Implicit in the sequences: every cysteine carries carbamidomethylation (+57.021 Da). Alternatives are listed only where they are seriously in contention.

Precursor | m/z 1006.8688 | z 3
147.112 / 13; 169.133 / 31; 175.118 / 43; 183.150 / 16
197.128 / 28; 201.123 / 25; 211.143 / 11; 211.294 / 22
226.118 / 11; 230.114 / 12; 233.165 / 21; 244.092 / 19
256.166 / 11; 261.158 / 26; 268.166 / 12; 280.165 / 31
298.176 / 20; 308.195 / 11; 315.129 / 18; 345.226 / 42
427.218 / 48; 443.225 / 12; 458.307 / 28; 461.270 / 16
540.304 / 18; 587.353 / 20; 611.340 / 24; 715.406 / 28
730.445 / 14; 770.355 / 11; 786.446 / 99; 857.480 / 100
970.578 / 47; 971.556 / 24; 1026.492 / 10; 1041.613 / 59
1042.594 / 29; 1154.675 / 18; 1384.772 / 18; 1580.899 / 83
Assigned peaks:
169.133 → internal-PV-CO
175.118 → y1
183.150 → internal-IP-CO
197.128 → internal-PV
201.123 → internal-VT
211.143 → internal-IP
230.114 → b2
256.166 → internal-GVV
268.166 → internal-GIP
280.165 → internal-PVT-H2O
298.176 → internal-PVT
345.226 → y3
427.218 → internal-PVTE
443.225 → b4
458.307 → y4
540.304 → internal-PVTEI
587.353 → y5
611.340 → internal-PVTEIA
715.406 → y6
786.446 → y7
857.480 → y8
970.578 → y9
1041.613 → y10
1154.675 → y11
1384.772 → y13
1580.899 → y15
Top candidate: TQNVEYMFGVVGIPVTEIALAAQELGIR
Match confidence: very high
Also possible: nothing close
PTMs: none
Elemental formula: C136H220N34O41S
Theoretical neutral mass: 3017.5896 Da
Matched intensity: 78%
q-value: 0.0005
Observed mass: 3017.585 Da

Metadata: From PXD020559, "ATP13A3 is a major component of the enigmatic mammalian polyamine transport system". Species: Cricetulus griseus. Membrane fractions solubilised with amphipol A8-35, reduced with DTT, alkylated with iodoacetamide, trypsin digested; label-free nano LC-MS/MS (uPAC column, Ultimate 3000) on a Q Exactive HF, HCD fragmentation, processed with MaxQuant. Experimental condition: strain: CHO cells; material: cells; extract: membrane fraction. Enzyme: trypsin. MS instrument: Q Exactive HF. The software merged each recognised isotope cluster into one peak at charge 1.